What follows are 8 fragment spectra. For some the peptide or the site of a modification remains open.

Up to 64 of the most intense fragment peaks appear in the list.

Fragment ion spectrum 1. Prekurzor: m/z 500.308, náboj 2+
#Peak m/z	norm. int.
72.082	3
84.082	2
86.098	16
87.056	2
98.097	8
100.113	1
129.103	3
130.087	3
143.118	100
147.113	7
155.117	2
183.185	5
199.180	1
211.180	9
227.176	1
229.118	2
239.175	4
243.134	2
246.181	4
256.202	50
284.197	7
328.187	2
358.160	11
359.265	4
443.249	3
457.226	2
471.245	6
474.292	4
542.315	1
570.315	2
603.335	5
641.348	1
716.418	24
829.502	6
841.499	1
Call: (+57.02)-LLLEDLVK
Estimated confidence: 0.90
Cleavages seen: 7 of 7
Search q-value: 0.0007
Identified fragments: Imm-V 72.082, Imm-K-NH3 84.082, Imm-L/I 86.098, y1-H2O 129.103, y1-NH3 130.087, a1 143.118, y1 147.113, internal LL-CO 199.180, internal LL 227.176, internal DL 229.118, internal LE 243.134, y2 246.181, a2 256.202, b2 284.197, internal DLV 328.187, internal LED 358.160, y3 359.265, internal EDLV 457.226, internal LLED 471.245, y4 474.292, y5 603.335, b5 641.348, y6 716.418, y7 829.502

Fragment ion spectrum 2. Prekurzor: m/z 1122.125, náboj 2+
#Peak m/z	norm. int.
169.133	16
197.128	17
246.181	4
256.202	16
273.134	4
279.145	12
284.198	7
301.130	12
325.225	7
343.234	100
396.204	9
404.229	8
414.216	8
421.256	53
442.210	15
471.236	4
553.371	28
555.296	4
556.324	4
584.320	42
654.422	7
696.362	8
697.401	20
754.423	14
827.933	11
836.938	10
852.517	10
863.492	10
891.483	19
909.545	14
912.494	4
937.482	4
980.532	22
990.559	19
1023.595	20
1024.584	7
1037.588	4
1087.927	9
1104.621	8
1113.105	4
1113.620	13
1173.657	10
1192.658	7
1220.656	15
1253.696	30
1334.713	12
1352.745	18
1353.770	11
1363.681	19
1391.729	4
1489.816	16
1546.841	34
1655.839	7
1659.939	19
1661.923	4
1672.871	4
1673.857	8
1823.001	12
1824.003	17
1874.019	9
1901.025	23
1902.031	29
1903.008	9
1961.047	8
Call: (+57.02)-LLHYLGHVMVNGPTTPIPVK
Estimated confidence: 0.75
Also possible: other (prob. 0.25)
Identified fragments: internal PV-CO 169.133, internal PV 197.128, y2 246.181, a2 256.202, internal HY-CO 273.134, b2 284.198, internal HY 301.130, y3-H2O 325.225, y3 343.234, internal LHY 414.216, b3 421.256, internal HYLG 471.236, y5 553.371, a4 556.324, b4 584.320, y6 654.422, b12²⁺ 696.362, b5 697.401, b6 754.423, b15-H2O²⁺ 836.938, y8 852.517, a7 863.492, b7 891.483, y9 909.545, y18²⁺ 980.532, b8 990.559, y10 1023.595, y11-H2O 1104.621, prec-H2O²⁺ 1113.105, prec-NH3²⁺ 1113.620, b10 1220.656, y12 1253.696, b11 1334.713, y13 1352.745, b12 1391.729, y14 1489.816, y15 1546.841, y16 1659.939, b15-H2O 1672.871, b15-NH3 1673.857, y17 1823.001, y17 iso1 1824.003, b17 1901.025, b17 iso1 1902.031

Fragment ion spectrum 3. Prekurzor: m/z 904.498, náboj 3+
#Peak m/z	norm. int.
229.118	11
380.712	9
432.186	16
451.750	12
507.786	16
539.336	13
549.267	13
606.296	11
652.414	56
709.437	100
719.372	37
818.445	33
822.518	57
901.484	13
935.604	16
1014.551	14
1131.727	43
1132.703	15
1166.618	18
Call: (+57.02)-FSSAVGLVTIVEC(+57.02)C(+57.02)PVLLGPPLLGR
Estimated confidence: 0.40
Also possible: other (prob. 0.60)
Identified fragments: internal VE 229.118, b4-H2O 432.186, b5 549.267, y6 652.414, y7 709.437, b7 719.372, b8 818.445, y8 822.518, b9-H2O 901.484, y9 935.604, y11 1131.727

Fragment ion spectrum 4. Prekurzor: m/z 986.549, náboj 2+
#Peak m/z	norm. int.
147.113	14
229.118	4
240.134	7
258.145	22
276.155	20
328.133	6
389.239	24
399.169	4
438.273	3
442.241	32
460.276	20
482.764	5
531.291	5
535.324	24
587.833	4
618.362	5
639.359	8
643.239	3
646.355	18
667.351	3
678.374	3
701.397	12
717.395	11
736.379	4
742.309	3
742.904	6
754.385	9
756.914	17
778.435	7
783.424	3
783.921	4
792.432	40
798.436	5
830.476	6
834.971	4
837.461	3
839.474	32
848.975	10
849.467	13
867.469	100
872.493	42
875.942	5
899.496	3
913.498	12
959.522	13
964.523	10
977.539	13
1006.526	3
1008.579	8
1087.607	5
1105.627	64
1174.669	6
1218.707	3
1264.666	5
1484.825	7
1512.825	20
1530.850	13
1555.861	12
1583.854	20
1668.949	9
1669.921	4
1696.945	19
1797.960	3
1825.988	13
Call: VEGRPGASLPPLD(-18.01)LQALEK
Estimated confidence: 0.85
Also possible: other (prob. 0.15)
Cleavages seen: 12 of 18
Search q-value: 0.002
Identified fragments: y1 147.113, b2 229.118, a3 258.145, y2 276.155, y3 389.239, b4 442.241, y4 460.276, b10²⁺ 482.764, b11²⁺ 531.291, b12²⁺ 587.833, a7 639.359, internal PPLD(-18.01)LQ 646.355, b7 667.351, b8-H2O 736.379, b8 754.385, b15²⁺ 756.914, b16-H2O²⁺ 783.424, b16-NH3²⁺ 783.921, b16²⁺ 792.432, y7 798.436, y16-H2O²⁺ 834.971, a9 839.474, b17²⁺ 848.975, b9 867.469, y17²⁺ 872.493, b18²⁺ 913.498, b10 964.523, prec-H2O²⁺ 977.539, y9 1008.579, y10-H2O 1087.607, y10 1105.627, b12 1174.669, y11 1218.707, a15 1484.825, b15 1512.825, y15 1530.850, a16 1555.861, b16 1583.854, y16-H2O 1668.949, y16-NH3 1669.921, b17 1696.945, b18 1825.988

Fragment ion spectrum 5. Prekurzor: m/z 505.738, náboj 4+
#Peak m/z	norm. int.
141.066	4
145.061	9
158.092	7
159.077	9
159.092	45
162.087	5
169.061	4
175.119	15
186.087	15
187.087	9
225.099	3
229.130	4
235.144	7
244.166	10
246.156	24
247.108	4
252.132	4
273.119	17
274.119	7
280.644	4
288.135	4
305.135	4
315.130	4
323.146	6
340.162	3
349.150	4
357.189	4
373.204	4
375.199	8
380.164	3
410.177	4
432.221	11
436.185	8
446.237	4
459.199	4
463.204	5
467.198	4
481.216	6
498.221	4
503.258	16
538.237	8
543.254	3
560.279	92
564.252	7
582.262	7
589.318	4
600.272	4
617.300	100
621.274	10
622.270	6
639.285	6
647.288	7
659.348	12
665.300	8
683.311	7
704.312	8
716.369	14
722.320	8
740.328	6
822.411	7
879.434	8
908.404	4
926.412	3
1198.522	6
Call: no reliable match

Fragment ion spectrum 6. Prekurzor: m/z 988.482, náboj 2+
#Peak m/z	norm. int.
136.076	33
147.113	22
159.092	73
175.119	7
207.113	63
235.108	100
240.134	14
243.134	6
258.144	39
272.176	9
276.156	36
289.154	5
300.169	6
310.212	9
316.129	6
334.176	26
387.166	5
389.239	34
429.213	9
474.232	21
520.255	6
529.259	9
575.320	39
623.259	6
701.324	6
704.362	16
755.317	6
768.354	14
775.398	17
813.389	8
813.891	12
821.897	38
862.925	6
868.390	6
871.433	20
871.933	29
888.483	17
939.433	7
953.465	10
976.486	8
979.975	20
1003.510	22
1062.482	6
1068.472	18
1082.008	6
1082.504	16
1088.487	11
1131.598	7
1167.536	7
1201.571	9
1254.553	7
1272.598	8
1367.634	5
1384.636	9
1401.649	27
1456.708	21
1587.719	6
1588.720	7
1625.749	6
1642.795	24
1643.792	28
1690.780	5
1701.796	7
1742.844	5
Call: AYVWD(-18.01)NNKDLAEWLEK
Estimated confidence: 0.85
Also possible: other (prob. 0.15)
Cleavages seen: 12 of 15
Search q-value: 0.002
Identified fragments: Imm-Y 136.076, y1 147.113, Imm-W 159.092, a2 207.113, b2 235.108, internal LE 243.134, y2-H2O 258.144, internal WL-CO 272.176, y2 276.156, internal WL 300.169, internal EW 316.129, b3 334.176, internal AEW 387.166, y3 389.239, internal EWL 429.213, b4 520.255, y4 575.320, b12²⁺ 701.324, y5 704.362, y6 775.398, y13-NH3²⁺ 813.389, y13-NH3²⁺ iso1 813.891, y13²⁺ 821.897, y14-NH3²⁺ 862.925, y14²⁺ 871.433, y14²⁺ iso1 871.933, y7 888.483, prec-NH3²⁺ 979.975, y8 1003.510, b9 1088.487, y9 1131.598, b10 1201.571, b11 1272.598, b12 1401.649, y12 1456.708, b13 1587.719, b13 iso1 1588.720, y13-NH3 1625.749, y13 1642.795, y13 iso1 1643.792

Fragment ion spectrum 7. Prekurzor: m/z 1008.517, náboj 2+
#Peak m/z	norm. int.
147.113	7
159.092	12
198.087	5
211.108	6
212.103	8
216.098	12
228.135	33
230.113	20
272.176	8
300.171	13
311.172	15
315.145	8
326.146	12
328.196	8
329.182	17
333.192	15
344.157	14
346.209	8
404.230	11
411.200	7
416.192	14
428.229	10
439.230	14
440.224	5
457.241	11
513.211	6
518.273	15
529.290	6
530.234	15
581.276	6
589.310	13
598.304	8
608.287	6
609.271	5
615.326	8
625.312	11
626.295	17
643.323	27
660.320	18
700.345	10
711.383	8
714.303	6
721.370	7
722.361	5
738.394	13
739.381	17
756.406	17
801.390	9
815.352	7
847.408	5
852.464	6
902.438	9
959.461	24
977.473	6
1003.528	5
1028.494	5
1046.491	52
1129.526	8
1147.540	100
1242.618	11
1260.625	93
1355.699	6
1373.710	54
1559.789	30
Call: INTQWLLTSGTTE(-18.01)ANAWK
Estimated confidence: 0.70
Also possible: INTQWLLTSGTT(-18.01)EANAWK (prob. 0.15); other (prob. 0.15)
Identified fragments (top candidate): y1 147.113, Imm-W 159.092, internal NT-H2O 198.087, b2-NH3 211.108, internal TQ-H2O 212.103, internal NT 216.098, b2 228.135, internal TQ 230.113, internal WL-CO 272.176, internal WL 300.171, b3-H2O 311.172, internal QW 315.145, internal NTQ-H2O 326.146, b3 329.182, y2 333.192, internal NTQ 344.157, y3 404.230, internal TQW 416.192, internal QWL 428.229, b4-H2O 439.230, b4 457.241, y4 518.273, internal NTQW 530.234, y5 589.310, a5 615.326, b5-H2O 625.312, b5-NH3 626.295, b5 643.323, y6 700.345, b6-H2O 738.394, b6-NH3 739.381, b6 756.406, y7 801.390, b7-NH3 852.464, y8 902.438, y9 959.461, y10 1046.491, y11-H2O 1129.526, y11 1147.540, y12-H2O 1242.618, y12 1260.625, y13-H2O 1355.699, y13 1373.710, y14 1559.789

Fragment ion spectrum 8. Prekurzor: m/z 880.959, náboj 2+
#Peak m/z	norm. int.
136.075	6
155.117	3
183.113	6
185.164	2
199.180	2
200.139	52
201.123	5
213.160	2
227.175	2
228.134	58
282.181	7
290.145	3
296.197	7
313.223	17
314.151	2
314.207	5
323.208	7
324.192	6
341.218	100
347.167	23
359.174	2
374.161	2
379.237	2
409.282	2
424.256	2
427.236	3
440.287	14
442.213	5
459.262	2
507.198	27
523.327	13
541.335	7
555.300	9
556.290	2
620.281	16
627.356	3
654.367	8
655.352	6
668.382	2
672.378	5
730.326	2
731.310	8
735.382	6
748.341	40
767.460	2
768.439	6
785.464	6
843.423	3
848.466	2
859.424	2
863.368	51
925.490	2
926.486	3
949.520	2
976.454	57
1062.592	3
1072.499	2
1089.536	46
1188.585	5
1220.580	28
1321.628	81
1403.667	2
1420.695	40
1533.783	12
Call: NLLVTMLIDQLC(+57.02)GRD
Estimated confidence: 0.99
Cleavages seen: 12 of 14
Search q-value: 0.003
Identified fragments: internal VT-H2O 183.113, internal LV-CO 185.164, internal LL-CO 199.180, a2 200.139, internal VT 201.123, internal LV 213.160, internal LL 227.175, b2 228.134, y2 290.145, internal LVT-H2O 296.197, a3 313.223, internal LVT 314.207, b3-H2O 323.208, b3-NH3 324.192, b3 341.218, y3 347.167, internal C(+57.02)GR 374.161, b4 440.287, internal TMLI 459.262, y4 507.198, b5-H2O 523.327, b5 541.335, y5 620.281, b6-H2O 654.367, b6-NH3 655.352, b6 672.378, y6-H2O 730.326, y6-NH3 731.310, y6 748.341, b7-NH3 768.439, b7 785.464, y7 863.368, y8 976.454, y9 1089.536, y10 1220.580, y11 1321.628, y12-NH3 1403.667, y12 1420.695, y13 1533.783

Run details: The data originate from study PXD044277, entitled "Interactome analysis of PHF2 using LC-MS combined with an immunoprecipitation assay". Source organism: Homo sapiens. The study seeks proteins that interact with the histone demethylase PHF2 in liver cancer cells. HepG2 cells expressing Flag/SBP-tagged PHF2 were lysed, and PHF2 complexes were pulled down with either anti-Flag or streptavidin affinity beads, then identified by LC-MS/MS. Conditions of this sample: strain: HepG2; material: cells; genotype: overexpression of Flag/SBP-tagged PHF2; extract: streptavidin affinity pull-down; treatment: bait: Flag/SBP-PHF2. Protease used: trypsin. Instrument = Q Exactive; fragmentation = HCD.